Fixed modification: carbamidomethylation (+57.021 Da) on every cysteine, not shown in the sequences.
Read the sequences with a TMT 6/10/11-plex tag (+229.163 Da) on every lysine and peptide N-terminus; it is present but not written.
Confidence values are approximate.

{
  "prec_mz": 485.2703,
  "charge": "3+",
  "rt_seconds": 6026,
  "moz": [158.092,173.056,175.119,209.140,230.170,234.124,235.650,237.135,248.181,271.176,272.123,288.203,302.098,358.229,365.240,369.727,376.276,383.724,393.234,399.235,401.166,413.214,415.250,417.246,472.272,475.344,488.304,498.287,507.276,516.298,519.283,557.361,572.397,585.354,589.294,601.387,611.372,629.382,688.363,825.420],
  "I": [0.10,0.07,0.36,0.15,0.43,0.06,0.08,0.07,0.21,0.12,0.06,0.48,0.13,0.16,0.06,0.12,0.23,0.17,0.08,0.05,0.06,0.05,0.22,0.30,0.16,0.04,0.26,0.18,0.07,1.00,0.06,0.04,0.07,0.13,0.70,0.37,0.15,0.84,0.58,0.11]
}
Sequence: QGTLHVGDEIR
Confidence: secure, 99%
Also possible: nothing close
Elemental formula: C59[13C]4H105N18[15N]O20; Precursor mass error: +0.2 ppm; Explained intensity: 84%; Bond coverage: 9 of 10; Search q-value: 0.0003; Protein: Peripheral plasma membrane protein CASK (CASK, O14936); Observed mass: 1452.789 Da; Residues the ladder does not order: G7-D8
Annotation: 158.092: y1-NH3; 173.056: int(GD); 175.119: y1; 209.140: int(HV-CO); 230.170: tag ion; 237.135: int(HV); 271.176: y2-NH3; 272.123: int(VGD); 288.203: y2; 302.098: int(GDE); 358.229: b1; 383.724: b5++; 399.235: y3-H2O; 401.166: int(VGDE); 413.214: y7++; 415.250: b2; 417.246: y3; 488.304: a3; 498.287: b3-H2O; 516.298: b3; 519.283: b8++; 589.294: y5; 601.387: a4; 611.372: b4-H2O; 629.382: b4; 688.363: y6; 825.420: y7

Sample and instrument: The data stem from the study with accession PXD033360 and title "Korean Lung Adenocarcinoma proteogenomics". The analysed material came from Homo sapiens. The sample: material: lung tissue; clinical group: never-smoker lung adenocarcinoma without EGFR or ALK alteration; extract: tryptic peptides, high-pH reversed-phase fraction, global proteome; fraction: 23. enzyme=trypsin. Acquired on Q Exactive with HCD.